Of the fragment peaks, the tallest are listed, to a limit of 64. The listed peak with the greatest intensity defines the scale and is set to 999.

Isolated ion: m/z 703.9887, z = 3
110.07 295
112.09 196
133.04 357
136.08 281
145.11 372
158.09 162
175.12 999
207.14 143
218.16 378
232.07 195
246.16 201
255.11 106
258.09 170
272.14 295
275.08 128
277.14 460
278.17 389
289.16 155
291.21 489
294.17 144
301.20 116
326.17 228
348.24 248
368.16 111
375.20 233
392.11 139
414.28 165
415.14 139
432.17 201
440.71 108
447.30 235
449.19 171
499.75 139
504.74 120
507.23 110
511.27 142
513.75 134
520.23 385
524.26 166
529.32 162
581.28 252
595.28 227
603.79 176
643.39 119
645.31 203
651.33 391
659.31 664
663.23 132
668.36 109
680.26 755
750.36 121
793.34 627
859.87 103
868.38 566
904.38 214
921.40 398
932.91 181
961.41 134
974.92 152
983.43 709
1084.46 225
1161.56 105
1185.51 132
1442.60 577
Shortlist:
#1 [iTRAQ4plex]-TEHRPC[Carbamidomethyl]TYQLC[Carbamidomethyl]AC[Carbamidomethyl]NR 99%
Modifications: an iTRAQ 4-plex tag on the N-terminus, carbamidomethylation on C6, carbamidomethylation on C11 and carbamidomethylation on C13
Chemical formula: C82[13C]3H136N29[15N]O27S3
Bonds covered: 12 of 14
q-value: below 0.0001
Source protein: Protein MENT (Ment, Q569E4)
Location: 252-266
Taxon: Mus musculus
Neutral mass: 2108.944 Da
Assignments:
110.07: immonium H
112.09: immonium R-NH3
133.04: immonium C(cam)
136.08: immonium Y
145.11: whole tag
158.09: y(1)-NH3
175.12: y(1)
218.16: a(1)
232.07: int. C[Carbamidomethyl]A
246.16: b(1)
258.09: int. PC[Carbamidomethyl]
272.14: y(2)-NH3
275.08: int. C[Carbamidomethyl]N
289.16: y(2)
294.17: int. HR
326.17: b(4)-NH3++
375.20: b(2)
392.11: int. C[Carbamidomethyl]AC[Carbamidomethyl]
432.17: y(3)-NH3
449.19: y(3)
504.74: b(7)-H2O++
513.75: b(7)++
520.23: y(4)
595.28: b(8)++
651.33: b(4)-NH3
659.31: b(9)++
663.23: y(5)-NH3
668.36: b(4)
680.26: y(5)
793.34: y(6)
859.87: y(13)-NH3++
868.38: y(13)++
904.38: y(7)-NH3
921.40: y(7)
932.91: y(14)++
1084.46: y(8)
1185.51: y(9)
1442.60: y(11)

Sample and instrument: The specimen is from Mus musculus. Conditions of this sample: material: sperm; itraq mix: Cmtm4 knockout and wild type. Protein digestion was performed with trypsin. Note that the instrument was Q Exactive.